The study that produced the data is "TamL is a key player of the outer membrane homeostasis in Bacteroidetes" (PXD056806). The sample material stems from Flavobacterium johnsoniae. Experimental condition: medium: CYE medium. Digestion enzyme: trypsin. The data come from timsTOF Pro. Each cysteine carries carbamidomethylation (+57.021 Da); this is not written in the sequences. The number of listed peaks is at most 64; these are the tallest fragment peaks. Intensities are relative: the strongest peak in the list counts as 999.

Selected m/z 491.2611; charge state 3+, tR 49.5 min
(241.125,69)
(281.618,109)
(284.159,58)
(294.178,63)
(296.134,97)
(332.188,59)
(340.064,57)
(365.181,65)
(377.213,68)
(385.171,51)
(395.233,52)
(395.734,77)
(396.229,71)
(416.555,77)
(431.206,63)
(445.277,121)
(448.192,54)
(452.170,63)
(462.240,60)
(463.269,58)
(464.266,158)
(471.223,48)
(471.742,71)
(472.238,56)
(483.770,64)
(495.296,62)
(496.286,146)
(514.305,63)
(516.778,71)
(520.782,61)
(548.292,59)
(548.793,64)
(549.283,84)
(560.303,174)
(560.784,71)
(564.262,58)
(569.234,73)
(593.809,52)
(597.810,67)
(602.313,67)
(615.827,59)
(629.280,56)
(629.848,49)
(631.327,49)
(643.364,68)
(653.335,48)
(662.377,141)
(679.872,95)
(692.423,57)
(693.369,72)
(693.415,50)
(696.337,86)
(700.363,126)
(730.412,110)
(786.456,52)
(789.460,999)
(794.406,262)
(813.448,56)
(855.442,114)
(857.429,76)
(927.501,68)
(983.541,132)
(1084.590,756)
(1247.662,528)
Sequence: [Gln->pyro-Glu]-QIYTGHPLREFK
Assignment confidence: 90%
Molecular formula: C69H102N18O18
Mass error: -0.3 ppm
Bonds covered: 5 of 11
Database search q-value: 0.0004
Measured neutral mass: 1470.761 Da
Order taken from the database: Q1-I2, G5-H6, P7-E10, F11-K12
Peak labels: 294.178 -> y2, 296.134 -> TGH internal, 395.233 -> y6^2, 416.555 -> y10^3, 471.223 -> b4-H2O, 496.286 -> PLRE internal, 789.460 -> y6, 983.541 -> y8, 1084.590 -> y9, 1247.662 -> y10